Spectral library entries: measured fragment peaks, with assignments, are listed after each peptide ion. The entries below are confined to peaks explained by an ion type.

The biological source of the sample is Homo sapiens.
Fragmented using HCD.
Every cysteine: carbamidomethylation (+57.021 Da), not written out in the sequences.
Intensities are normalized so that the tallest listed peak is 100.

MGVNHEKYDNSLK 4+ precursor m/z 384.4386
129.102 | 100 (y1-H2O);
130.086 | 35 (y1-NH3);
136.076 | 35 (imm Y);
147.113 | 35 (y1);
157.097 | 9 (GV internal);
224.114 | 5 (NH-CO internal);
230.077 | 4 (DN internal);
252.109 | 19 (NH internal);
260.197 | 16 (y2);
267.109 | 6 (HE internal);
279.098 | 5 (YD internal);
299.099 | 3 (DNS-H2O internal);
317.110 | 4 (DNS internal);
347.229 | 15 (y3);
381.152 | 11 (NHE internal);
408.199 | 4 (GVNH internal);
444.245 | 3 (y4-NH3);
461.272 | 13 (y4);
468.570 | 3 (y12(3+));
509.248 | 5 (NHEK internal);
567.283 | 4 (y9(2+));
567.784 | 5 (y9(2+)+i);
576.299 | 13 (y5);
615.792 | 7 (y10-NH3(2+));
624.305 | 8 (y10(2+));
739.362 | 11 (y6);
867.459 | 7 (y7);
996.502 | 7 (y8)
Confidence: confident

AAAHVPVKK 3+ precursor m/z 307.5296
110.072 | 36 (imm H);
115.087 | 51 (a2);
129.103 | 99 (y1-H2O);
130.087 | 28 (y1-NH3);
143.082 | 24 (b2);
147.114 | 48 (y1);
257.199 | 13 (y2-H2O);
275.209 | 35 (y2);
280.142 | 62 (AAH internal);
323.184 | 24 (a4);
325.226 | 27 (PVK internal);
351.179 | 29 (b4);
354.233 | 47 (y6(2+));
379.211 | 34 (AAHV internal);
389.752 | 38 (y7(2+));
425.269 | 55 (y8(2+));
471.332 | 100 (y4);
570.400 | 43 (y5)
Confidence: confident

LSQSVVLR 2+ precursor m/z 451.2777
173.129 | 28 (a2);
175.119 | 40 (y1);
183.113 | 4 (b2-H2O);
198.087 | 3 (SQ-H2O internal);
201.124 | 16 (b2);
216.098 | 20 (SQ internal);
271.177 | 9 (y2-NH3);
288.204 | 34 (y2);
342.214 | 29 (y6-H2O(2+));
387.272 | 48 (y3);
486.340 | 41 (y4);
555.365 | 4 (y5-H2O);
573.373 | 100 (y5);
683.418 | 9 (y6-H2O);
684.407 | 27 (y6-NH3);
701.432 | 62 (y6);
788.465 | 47 (y7)
Confidence: confident

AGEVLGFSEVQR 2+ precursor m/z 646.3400
120.082 | 3 (imm F);
129.067 | 16 (b2);
175.120 | 9 (y1);
185.166 | 4 (VL-CO internal);
187.072 | 10 (GE internal);
201.125 | 3 (EV-CO internal);
213.161 | 3 (VL internal);
228.136 | 3 (VQ internal);
229.120 | 12 (EV internal);
230.115 | 4 (a3);
258.110 | 37 (b3);
286.141 | 11 (GEV internal);
303.179 | 4 (y2);
329.184 | 10 (a4);
339.168 | 3 (b4-H2O);
357.179 | 14 (b4);
402.249 | 10 (y3);
531.292 | 6 (y4);
618.324 | 22 (y5);
765.394 | 19 (y6);
804.400 | 2 (y7-H2O);
805.392 | 4 (y7-NH3);
822.416 | 100 (y7);
935.500 | 47 (y8);
1034.571 | 6 (y9)
Confidence: confident